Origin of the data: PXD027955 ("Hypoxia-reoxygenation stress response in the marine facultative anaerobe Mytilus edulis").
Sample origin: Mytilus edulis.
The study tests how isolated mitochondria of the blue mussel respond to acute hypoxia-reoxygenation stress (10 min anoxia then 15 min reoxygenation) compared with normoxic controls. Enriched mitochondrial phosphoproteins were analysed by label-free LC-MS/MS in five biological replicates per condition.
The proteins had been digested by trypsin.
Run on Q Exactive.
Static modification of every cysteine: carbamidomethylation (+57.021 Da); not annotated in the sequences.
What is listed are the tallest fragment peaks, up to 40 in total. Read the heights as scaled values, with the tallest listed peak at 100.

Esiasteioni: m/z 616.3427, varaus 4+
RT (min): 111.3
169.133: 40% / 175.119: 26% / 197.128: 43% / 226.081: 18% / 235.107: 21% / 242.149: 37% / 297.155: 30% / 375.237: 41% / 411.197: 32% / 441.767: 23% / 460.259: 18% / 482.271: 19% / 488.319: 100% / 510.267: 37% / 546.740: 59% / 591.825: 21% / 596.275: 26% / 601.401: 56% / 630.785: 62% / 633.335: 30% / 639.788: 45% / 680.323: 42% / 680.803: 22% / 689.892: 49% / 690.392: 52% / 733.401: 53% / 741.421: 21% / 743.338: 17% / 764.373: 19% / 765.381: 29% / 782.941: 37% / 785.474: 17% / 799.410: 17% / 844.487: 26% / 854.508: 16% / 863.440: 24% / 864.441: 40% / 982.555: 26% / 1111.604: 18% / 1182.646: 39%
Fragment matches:
| m/z | ion |
|---|---|
| 741.42 | y6 |
| 854.51 | y7 |
| 982.56 | y8 |
| 1111.60 | y9 |
| 1182.65 | y10 |
| 591.83 | y10^2+ |
| 689.89 | y12^2+ |
| 460.26 | y12^3+ |
| 733.40 | y13^2+ |
| 782.94 | y14^2+ |
| 242.15 | b3 |
| 799.41 | b8 |
| 297.16 | internal PAQ |
| 411.20 | internal PAQN |
| 510.27 | internal PAQNV |
| 690.39 | y12^2+ M+1 |
Possible peptides: {"AGIFPAQNVVSPVAEQLKEHLSK": "90%"}
Modified residues: none
Chemical formula: C111H180N30O33
Monoisotopic mass: 2461.3329 Da
Matched intensity: 37%
Backbone bonds with an ion: 10 of 22
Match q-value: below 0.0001
Protein match: Zinc finger protein-like 1,Zinc finger protein-like 1 homolog (MEDL_53129, A0A8S3UBA1)
Order not shown by the fragments: A1-I3, F4-N8, P12-V13, K18-K23